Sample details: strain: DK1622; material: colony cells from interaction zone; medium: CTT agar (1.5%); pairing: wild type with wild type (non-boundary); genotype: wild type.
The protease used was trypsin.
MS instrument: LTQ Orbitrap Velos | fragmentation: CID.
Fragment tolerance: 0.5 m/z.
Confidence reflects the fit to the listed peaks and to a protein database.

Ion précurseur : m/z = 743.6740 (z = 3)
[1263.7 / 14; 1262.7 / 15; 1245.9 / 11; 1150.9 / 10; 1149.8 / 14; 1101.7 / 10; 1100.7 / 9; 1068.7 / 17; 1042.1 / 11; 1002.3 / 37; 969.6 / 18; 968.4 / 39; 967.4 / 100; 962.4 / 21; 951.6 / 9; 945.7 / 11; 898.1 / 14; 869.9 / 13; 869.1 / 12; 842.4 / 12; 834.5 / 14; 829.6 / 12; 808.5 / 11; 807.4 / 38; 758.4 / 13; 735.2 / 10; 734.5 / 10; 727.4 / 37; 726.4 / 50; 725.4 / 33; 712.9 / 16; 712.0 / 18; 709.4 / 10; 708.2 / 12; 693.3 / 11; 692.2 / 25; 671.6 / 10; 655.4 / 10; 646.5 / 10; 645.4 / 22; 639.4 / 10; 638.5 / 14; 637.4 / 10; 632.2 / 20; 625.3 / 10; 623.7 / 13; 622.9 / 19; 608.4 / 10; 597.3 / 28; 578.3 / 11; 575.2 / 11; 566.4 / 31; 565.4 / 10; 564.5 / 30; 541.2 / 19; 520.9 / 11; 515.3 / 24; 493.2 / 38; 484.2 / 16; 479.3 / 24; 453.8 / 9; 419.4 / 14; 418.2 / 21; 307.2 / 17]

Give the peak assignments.
307.2	y2
418.2	y3-H2O
484.2	y8++
493.2	y4
566.4	b10-H2O++
575.2	b10++ or y10-H2O++
622.9	b11-H2O++
632.2	b11++
692.2	y6
693.3	y6 M+1
712.0	b12++
807.4	y7
808.5	y7 M+1
869.1	b15++
945.7	y16++
967.4	y8
968.4	y8 M+1
1002.3	y17++
1042.1	b18++
1262.7	b11
1263.7	b11 M+1

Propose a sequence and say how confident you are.
LLLNHPVDC[+57.0215]SIC[+57.0215]DQAGEC[+57.0215]K [0.99]

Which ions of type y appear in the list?
y2, y4, y6, y7, y8, y16 and y17.

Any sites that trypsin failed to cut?
It has none.

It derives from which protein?
NADH dehydrogenase I, G subunit (MXAN_2728, Q1D8S8), residues 79 to 97.